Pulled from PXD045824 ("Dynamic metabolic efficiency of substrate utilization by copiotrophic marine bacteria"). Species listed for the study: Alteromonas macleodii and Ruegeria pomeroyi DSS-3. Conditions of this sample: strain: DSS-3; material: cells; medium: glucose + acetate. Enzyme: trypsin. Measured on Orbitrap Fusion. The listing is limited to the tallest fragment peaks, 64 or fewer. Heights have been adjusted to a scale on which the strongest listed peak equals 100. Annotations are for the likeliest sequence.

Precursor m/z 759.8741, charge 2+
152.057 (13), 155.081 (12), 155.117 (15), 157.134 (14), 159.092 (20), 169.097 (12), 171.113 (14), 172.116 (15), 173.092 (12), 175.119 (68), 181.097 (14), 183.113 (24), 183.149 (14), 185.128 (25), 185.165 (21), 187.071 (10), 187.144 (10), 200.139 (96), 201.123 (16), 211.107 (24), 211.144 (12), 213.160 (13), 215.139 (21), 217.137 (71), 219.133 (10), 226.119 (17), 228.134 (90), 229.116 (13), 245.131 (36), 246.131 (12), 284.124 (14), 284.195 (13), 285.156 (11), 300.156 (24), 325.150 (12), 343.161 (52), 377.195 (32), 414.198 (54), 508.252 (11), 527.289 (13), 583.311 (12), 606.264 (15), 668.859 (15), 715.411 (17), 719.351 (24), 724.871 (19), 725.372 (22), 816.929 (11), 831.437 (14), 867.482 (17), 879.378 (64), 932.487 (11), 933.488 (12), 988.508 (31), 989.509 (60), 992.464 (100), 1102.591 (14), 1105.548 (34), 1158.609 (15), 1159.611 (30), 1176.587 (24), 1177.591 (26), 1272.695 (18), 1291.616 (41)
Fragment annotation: 157.134 int AI-CO; 175.119 y1; 185.128 int AI; 187.071 int DA; 200.139 a2; 201.123 int LD-CO; 211.107 b2-NH3; 228.134 b2; 229.116 int LD; 300.156 int LDA; 325.150 b3-H2O; 343.161 b3; 377.195 y3; 414.198 b4; 606.264 y5; 719.351 y6; 879.378 y7; 992.464 y8; 1105.548 y9; 1176.587 y10; 1177.591 y10 M+1; 1291.616 y11
Proposed peptide: NLDAILC[Carbamidomethyl]LNDMAR (prob. 99%)
Mods: carbamidomethylation on C7; Theoretical neutral mass: 1517.7330 Da; Precursor error: +0.4 ppm; Precursor neutral mass: 1517.734 Da; Stretches of unproven order: N1-L2, N9-D10, M11-A12